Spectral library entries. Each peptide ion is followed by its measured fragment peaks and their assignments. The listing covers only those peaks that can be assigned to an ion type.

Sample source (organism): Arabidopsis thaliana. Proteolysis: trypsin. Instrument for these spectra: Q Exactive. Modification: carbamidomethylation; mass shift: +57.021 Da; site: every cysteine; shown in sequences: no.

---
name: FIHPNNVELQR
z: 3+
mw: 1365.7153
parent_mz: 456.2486
productMz: [398.22,416.27,527.30,545.31,609.32,644.37,695.36,723.36]
abundance: [35,51,19,100,12,16,13,58]
annotation: ["b3","y3","y4-H2O","y4","b5","y5","a6","b6"]
Assignment confidence: secure

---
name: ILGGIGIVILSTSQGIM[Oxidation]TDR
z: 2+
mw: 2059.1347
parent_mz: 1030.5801
productMz: [341.22,511.33,538.23,596.42,624.41,644.34,708.34,723.48,859.43,923.42,960.48,1024.48,1047.51,1111.51,1160.60,1224.59,1273.68,1337.68,1372.75,1436.75,1542.86,1549.84,1606.86]
abundance: [18,24,5,7,9,3,8,26,6,13,10,25,30,76,38,70,59,96,67,100,56,19,87]
annotation: ["b4","b6","y4","a7","b7","y6-CH4SO","y6","b8","y8-CH4SO","y8","y9-CH4SO","y9","y10-CH4SO","y10","y11-CH4SO","y11","y12-CH4SO","y12","y13-CH4SO","y13","y15-CH4SO","y14","y15"]
Assignment confidence: secure

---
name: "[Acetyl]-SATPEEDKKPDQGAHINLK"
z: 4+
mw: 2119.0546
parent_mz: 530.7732
productMz: [432.24,455.49,487.33,526.27,546.80,574.63,606.99,610.83,624.38,640.67,674.89,732.41,752.44,788.42,796.93,861.45,863.47,1092.58]
abundance: [7,13,4,5,16,7,100,7,5,16,9,6,4,3,11,22,4,20]
annotation: ["y8-NH3++","y16++++","y4","precursor-H2O++++","y10++","y15+++","y16+++","y11++","y5","y17+++","y12++","y13++","y7","y14-NH3++","y14++","y15++","y8-NH3","y10"]
Assignment confidence: secure